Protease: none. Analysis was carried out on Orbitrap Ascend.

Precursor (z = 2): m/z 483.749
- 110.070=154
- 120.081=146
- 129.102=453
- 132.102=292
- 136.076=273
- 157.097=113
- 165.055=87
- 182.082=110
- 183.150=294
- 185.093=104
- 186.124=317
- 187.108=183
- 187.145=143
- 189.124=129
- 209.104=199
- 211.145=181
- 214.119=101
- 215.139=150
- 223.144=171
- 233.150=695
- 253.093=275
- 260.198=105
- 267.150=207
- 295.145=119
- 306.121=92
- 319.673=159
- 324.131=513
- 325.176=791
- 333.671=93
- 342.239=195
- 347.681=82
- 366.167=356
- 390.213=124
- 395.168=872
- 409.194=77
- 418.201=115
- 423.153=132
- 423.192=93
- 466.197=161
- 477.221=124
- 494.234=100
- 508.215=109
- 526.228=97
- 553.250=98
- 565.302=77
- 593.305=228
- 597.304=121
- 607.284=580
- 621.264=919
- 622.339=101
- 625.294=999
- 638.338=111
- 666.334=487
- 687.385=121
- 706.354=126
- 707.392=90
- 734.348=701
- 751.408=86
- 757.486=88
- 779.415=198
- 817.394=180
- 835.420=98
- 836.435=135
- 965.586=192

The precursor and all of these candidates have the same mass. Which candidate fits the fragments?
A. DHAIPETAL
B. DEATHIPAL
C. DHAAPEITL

The answer is C, DHAAPEITL.

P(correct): 99%
What each peak is:
| m/z | ion |
|---|---|
| 621.264 | b6+ |
| 395.168 | b4+ |
| 734.348 | b7+ |
| 233.150 | y2+ |
| 324.131 | b3+ |
| 132.102 | y1+ |
| 253.093 | b2+ |
| 110.070 | imm H |
| 215.139 | y2-H2O+ |
| 706.354 | a7+ |
| 418.201 | b8++ |
| 306.121 | b3-H2O+ |
| 409.194 | b8-H2O++ |